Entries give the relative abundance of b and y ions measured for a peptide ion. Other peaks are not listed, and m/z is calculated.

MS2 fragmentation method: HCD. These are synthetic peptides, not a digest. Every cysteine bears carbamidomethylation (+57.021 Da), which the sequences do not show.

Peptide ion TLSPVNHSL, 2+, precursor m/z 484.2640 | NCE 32
110.071 | 12% (immonium H)
132.102 | 21% (y1+)
215.139 | 93% (b2+)
219.134 | 12% (y2+)
302.171 | 19% (b3+)
333.682 | 65% (y6++)
356.193 | 35% (y3+)
377.198 | 20% (y7++)
470.236 | 35% (y4+)
569.304 | 18% (y5+)
666.357 | 70% (y6+)
753.389 | 100% (y7+)

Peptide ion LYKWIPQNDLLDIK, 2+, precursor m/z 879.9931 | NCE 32
147.113 | 6% (y1+)
260.197 | 11% (y2+)
277.155 | 4% (b2+)
375.224 | 4% (y3+)
405.250 | 12% (b3+)
488.308 | 2% (y4+)
528.290 | 1% (y9++)
591.329 | 41% (b4+)
601.392 | 6% (y5+)
704.413 | 27% (b5+)
716.419 | 2% (y6+)
741.919 | 7% (y12++)
830.462 | 4% (y7+)
958.520 | 1% (y8+)
1055.573 | 100% (y9+)
1168.657 | 20% (y10+)
1354.737 | 12% (y11+)

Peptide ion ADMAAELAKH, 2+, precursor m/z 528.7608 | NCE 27
156.077 | 100% (y1+)
187.071 | 4% (b2+)
318.112 | 8% (b3+)
355.209 | 2% (y3+)
370.208 | 2% (y7++)
389.149 | 6% (b4+)
435.729 | 18% (y8++)
460.186 | 3% (b5+)
468.293 | 3% (y4+)
493.242 | 10% (y9++)
589.229 | 2% (b6+)
597.336 | 6% (y5+)
668.373 | 22% (y6+)
702.313 | 10% (b7+)
739.410 | 10% (y7+)
773.350 | 10% (b8+)
870.450 | 3% (y8+)

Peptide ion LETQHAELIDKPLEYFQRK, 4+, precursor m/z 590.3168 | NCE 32
147.113 | 30% (y1+)
305.153 | 22% (b5++)
340.672 | 16% (b6++)
371.206 | 30% (y5++)
431.272 | 16% (y3+)
517.296 | 17% (y12+++)
540.795 | 67% (y8++)
578.341 | 33% (y4+)
583.989 | 14% (y14+++)
604.843 | 63% (y9++)
609.299 | 72% (b5+)
662.356 | 96% (y10++)
680.336 | 78% (b6+)
718.898 | 99% (y11++)
741.404 | 45% (y5+)
775.440 | 100% (y12++)
809.379 | 74% (b7+)
839.962 | 30% (y13++)
870.447 | 22% (y6+)
875.480 | 32% (y14++)
922.463 | 16% (b8+)
983.531 | 13% (y7+)
1080.584 | 76% (y8+)

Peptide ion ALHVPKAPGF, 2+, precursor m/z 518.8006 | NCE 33
166.086 | 18% (y1+)
185.128 | 3% (b2+)
223.108 | 5% (y2+)
320.160 | 81% (y3+)
322.187 | 100% (b3+)
391.198 | 25% (y4+)
407.750 | 3% (b8++)
421.256 | 29% (b4+)
426.740 | 38% (y8++)
436.261 | 3% (b9++)
483.282 | 4% (y9++)
616.345 | 82% (y6+)
646.404 | 2% (b6+)
715.414 | 25% (y7+)
717.441 | 8% (b7+)
852.473 | 7% (y8+)

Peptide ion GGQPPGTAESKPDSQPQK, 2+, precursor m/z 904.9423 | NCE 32
243.109 | 7% (b3+)
340.162 | 4% (b4+)
372.224 | 13% (y3+)
587.315 | 5% (y5+)
595.283 | 2% (b7+)
735.365 | 3% (y14++)
783.892 | 100% (y15++)
799.394 | 7% (y7+)
1014.521 | 2% (y9+)
1143.564 | 1% (y10+)
1214.601 | 4% (y11+)
1437.661 | 2% (b15+)
1469.723 | 7% (y14+)

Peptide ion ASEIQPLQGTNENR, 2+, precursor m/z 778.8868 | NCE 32
159.076 | 5% (b2+)
175.119 | 1% (y1+)
288.119 | 31% (b3+)
289.162 | 5% (y2+)
401.203 | 12% (b4+)
409.691 | 1% (y7++)
466.233 | 1% (y8++)
514.760 | 7% (y9++)
529.262 | 3% (b5+)
532.247 | 3% (y4+)
578.789 | 1% (y10++)
626.314 | 1% (b6+)
633.295 | 2% (y5+)
635.331 | 1% (y11++)
690.317 | 18% (y6+)
739.398 | 1% (b7+)
818.375 | 10% (y7+)
867.457 | 1% (b8+)
931.459 | 5% (y8+)
1028.512 | 100% (y9+)
1156.571 | 15% (y10+)
1269.655 | 2% (y11+)
1398.697 | 1% (y12+)

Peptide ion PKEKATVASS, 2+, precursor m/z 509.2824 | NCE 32
106.050 | 100% (y1+)
193.082 | 92% (y2+)
226.155 | 33% (b2+)
264.119 | 9% (y3+)
328.192 | 9% (b6++)
355.198 | 14% (b3+)
377.727 | 28% (b7++)
413.245 | 43% (b8++)
456.761 | 71% (b9++)
460.756 | 16% (y9++)
483.293 | 11% (b4+)
554.330 | 19% (b5+)
655.377 | 24% (b6+)
663.367 | 9% (y7+)
754.446 | 51% (b7+)
792.410 | 31% (y8+)
825.483 | 69% (b8+)
912.515 | 16% (b9+)
920.505 | 21% (y9+)